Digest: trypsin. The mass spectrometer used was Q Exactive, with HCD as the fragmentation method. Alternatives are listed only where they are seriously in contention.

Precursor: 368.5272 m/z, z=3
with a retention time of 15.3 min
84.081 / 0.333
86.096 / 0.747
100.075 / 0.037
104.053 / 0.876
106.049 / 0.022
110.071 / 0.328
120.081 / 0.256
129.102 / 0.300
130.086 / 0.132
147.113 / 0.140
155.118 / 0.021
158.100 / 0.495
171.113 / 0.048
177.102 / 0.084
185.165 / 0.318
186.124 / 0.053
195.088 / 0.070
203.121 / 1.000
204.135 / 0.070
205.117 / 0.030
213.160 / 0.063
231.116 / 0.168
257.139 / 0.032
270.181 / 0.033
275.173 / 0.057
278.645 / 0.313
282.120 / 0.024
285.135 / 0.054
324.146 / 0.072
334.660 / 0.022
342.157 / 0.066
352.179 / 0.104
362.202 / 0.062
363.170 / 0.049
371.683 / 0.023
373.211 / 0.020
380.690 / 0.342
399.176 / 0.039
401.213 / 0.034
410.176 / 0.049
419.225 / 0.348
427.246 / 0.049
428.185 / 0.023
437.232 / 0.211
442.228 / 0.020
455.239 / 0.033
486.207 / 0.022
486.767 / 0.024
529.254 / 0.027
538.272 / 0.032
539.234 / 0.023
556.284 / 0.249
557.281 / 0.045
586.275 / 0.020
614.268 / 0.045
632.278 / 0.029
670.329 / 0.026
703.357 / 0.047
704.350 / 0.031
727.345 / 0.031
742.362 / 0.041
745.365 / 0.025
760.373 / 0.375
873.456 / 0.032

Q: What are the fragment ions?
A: y1 +K (147.113) | y2 +G (204.135) | y3 +A (275.173) | y4 +S (362.202) | y5 +G (419.225) | y6 +H (556.284) | y6++ (278.645) | y7 +F (703.357) | y7++ (352.179) | y8 +G (760.373) | y8++ (380.690) | y9 +I (873.456) | y9++ (437.232) | y10++ +V (486.767) | b2 +MV (231.116) | y1-H2O (129.102) | y1-NH3 (130.086) | y2-H2O (186.124) | y5-H2O (401.213) | y6-H2O (538.272) | a2 (203.121) | IG internal (171.113) | VI-CO internal (185.165) | HG internal (195.088) | VI internal (213.160) | FH-CO internal (257.139) | VIG internal (270.181) | HGS internal (282.120) | FH internal (285.135) | GFH internal (342.157) | GFHG internal (399.176) | IGFH internal (455.239) | K-NH3 immonium (84.081) | L/I immonium (86.096) | M immonium (104.053) | H immonium (110.071) | F immonium (120.081)

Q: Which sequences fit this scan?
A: MVIGFHGSAGK - 99%

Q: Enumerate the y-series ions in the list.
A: y1, y2, y3, y4, y5, y6, y7, y8, y9 and y10.

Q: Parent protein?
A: Jacalin-related lectin 10 (JAL10, Q8GWI7, Arabidopsis thaliana), residues 144 to 154; the same sequence is also encoded elsewhere (other genes: 5).

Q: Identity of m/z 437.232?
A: The ion y9++ accounts for m/z 437.232: the last 9 residues (IGFHGSAGK), charge 2+.

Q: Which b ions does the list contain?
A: b2.